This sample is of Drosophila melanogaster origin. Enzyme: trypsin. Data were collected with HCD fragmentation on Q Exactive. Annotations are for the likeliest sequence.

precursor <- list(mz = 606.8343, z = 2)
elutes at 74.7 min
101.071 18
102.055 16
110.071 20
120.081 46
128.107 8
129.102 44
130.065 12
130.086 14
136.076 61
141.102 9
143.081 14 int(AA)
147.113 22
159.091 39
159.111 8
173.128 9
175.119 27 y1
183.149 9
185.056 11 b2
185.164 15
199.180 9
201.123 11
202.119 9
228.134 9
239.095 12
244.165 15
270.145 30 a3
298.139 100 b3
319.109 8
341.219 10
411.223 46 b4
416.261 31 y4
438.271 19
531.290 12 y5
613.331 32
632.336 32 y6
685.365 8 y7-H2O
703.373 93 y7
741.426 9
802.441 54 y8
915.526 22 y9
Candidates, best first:
1) SN(-17.03)ILVATDVAAR (prob. 0.70)
2) anything else (prob. 0.30)
Observed mass: 1211.654 Da